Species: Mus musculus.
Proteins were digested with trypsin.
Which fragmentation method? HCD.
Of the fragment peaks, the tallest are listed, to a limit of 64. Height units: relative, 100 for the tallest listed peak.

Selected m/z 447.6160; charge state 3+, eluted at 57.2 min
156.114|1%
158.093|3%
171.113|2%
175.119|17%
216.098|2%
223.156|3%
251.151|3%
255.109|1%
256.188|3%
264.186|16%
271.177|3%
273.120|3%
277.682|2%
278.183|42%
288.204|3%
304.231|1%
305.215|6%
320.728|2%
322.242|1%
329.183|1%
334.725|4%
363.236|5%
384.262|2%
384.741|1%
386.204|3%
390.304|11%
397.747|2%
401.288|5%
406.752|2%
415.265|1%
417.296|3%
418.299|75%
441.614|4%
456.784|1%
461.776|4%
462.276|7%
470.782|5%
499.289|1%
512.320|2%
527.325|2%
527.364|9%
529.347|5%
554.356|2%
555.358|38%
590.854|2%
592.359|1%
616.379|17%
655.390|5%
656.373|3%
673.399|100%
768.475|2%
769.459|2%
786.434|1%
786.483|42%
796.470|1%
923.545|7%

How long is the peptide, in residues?
Number of residues: 9.

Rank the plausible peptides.
(+304.21)-LHLGSQLLR 0.99

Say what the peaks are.
y6 at 673.399, b1 at 418.299, y7 at 786.483, b2^2+ at 278.183, b2 at 555.358, y1 at 175.119, y5 at 616.379, a1 at 390.304, a2 at 527.364, y8^2+ at 462.276, y8 at 923.545, whole tag at 305.215, y4 at 529.347, y3 at 401.288, b4^2+ at 363.236, b6^2+ at 470.782, y6-H2O at 655.390, b6-H2O^2+ at 461.776, b3^2+ at 334.725, precursor-H2O^3+ at 441.614, internal LGSQ at 386.204, y2 at 288.204, y1-NH3 at 158.093, internal HL at 251.151, y6-NH3 at 656.373, y2-NH3 at 271.177, internal HL-CO at 223.156, internal GSQ at 273.120, b7^2+ at 527.325, b5-H2O^2+ at 397.747, y4-NH3 at 512.320, internal SQ at 216.098, internal LG at 171.113, y7-H2O at 768.475, y7-NH3 at 769.459, y3-NH3 at 384.262, b5^2+ at 406.752, internal GSQ-H2O at 255.109, y7-H2O^2+ at 384.741, internal SQL at 329.183

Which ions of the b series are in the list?
b1, b2, b3, b4, b5, b6 and b7.

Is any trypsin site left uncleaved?
None.

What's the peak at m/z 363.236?
Peak m/z 363.236 -> b4^2+: the first 4 residues (LHLG), charge 2+.